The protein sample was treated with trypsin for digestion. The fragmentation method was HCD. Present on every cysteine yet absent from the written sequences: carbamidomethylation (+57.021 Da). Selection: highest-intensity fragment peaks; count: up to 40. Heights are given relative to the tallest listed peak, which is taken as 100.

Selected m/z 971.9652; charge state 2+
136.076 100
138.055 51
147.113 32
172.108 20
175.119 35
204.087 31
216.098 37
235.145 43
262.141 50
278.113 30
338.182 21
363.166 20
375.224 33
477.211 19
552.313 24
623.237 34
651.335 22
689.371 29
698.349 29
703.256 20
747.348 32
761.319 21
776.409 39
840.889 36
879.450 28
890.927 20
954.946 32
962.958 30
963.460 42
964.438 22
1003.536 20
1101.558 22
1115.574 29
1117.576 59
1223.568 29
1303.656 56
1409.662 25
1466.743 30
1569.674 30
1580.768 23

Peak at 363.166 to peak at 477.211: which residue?
The match is asparagine (N): gap 114.045, residue mass 114.043.

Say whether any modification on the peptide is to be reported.
Modifications to report: none.

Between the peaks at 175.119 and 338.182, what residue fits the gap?
The spacing of 163.063 matches tyrosine (Y), whose residue mass is 163.063.

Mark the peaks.
y1 +R = 175.119; y2 +Y = 338.182; y4 +TL = 552.313; y5 +H = 689.371; y6 +S = 776.409; y8 +NL = 1003.536; y9 +N = 1117.576; y10 +W = 1303.656; y12 +NY = 1580.768; b3 +QAY = 363.166; b4 +N = 477.211; b5-NH3 = 623.237; a2 = 172.108; precursor-H2O 2+ = 962.958; precursor-NH3 2+ = 963.460; internal YN = 278.113; imm. Y = 136.076

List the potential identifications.
QAYNYWNNLSHTLYR - 0.99

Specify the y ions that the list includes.
y1, y2, y4, y5, y6, y8, y9, y10 and y12.

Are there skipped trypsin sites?
Count: 0.

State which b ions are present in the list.
b3 and b4.